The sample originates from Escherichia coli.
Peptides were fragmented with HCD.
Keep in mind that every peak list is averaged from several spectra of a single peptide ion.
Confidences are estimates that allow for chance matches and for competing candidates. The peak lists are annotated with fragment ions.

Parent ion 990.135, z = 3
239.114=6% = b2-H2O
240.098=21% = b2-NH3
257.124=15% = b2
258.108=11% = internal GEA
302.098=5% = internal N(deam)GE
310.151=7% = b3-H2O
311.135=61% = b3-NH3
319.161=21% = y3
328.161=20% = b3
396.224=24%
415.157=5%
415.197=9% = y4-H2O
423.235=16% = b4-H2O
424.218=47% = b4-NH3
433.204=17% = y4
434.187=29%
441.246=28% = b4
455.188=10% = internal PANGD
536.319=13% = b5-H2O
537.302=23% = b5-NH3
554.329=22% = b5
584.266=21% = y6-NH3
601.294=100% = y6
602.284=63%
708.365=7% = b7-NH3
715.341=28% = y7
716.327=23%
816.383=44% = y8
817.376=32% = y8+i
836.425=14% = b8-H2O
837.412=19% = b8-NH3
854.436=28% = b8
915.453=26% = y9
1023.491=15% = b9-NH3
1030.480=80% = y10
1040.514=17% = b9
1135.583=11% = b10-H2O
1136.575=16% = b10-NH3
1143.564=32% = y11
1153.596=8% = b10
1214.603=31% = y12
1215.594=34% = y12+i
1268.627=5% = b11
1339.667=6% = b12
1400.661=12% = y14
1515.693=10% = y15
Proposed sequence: QQALINGEWLDANN(deam)GEAIDVTNPANGDK
How sure: 0.95
Next best: none
Elemental formula: C125H194N36O48 | Calculated mass: 2967.3846 Da | Cleavages seen: 20 of 27 | Protein: Succinate-semialdehyde dehydrogenase [NADP(+)] GabD (gabD, P25526) | Position in protein: 11-38 | Species: Escherichia coli